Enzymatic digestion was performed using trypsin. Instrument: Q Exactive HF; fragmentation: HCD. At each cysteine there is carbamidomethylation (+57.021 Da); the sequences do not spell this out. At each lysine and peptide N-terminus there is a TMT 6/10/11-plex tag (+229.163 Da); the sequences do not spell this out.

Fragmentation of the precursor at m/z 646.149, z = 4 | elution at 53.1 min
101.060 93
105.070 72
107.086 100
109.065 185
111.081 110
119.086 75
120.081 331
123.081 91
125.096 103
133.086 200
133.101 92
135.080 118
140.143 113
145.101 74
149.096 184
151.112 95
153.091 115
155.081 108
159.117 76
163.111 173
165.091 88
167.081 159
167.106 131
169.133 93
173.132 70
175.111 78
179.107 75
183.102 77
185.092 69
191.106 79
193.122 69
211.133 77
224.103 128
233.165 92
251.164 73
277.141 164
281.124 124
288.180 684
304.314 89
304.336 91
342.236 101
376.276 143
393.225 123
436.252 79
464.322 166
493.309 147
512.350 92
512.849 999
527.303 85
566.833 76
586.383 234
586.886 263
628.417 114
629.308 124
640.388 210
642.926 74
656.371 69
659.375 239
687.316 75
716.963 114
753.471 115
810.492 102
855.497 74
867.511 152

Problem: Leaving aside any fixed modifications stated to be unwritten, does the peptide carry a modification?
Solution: No.

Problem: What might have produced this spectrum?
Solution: APELLGGPSVFLFPPKPK
Probability correct: 0.99
Competing matches: none close

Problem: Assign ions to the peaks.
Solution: 376.276 (y1), 464.322 (y4++), 512.849 (y5++), 342.236 (y5+++), 586.383 (y6++), 642.926 (y7++), 527.303 (b3), 640.388 (b4), 753.471 (b5), 810.492 (b6), 867.511 (b7), 120.081 (imm F), 586.886 (y6++ M+1)

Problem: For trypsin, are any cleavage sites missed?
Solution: Missed cleavages: none.

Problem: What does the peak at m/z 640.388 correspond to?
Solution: The peak at m/z 640.388 comes from b4, that is, the first 4 residues (APEL), charge 1+.

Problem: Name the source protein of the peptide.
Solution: Immunoglobulin gamma-1 heavy chain (P0DOX5), residues 233 to 250 (shared; other genes: 2).

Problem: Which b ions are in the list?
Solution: b3, b4, b5, b6 and b7.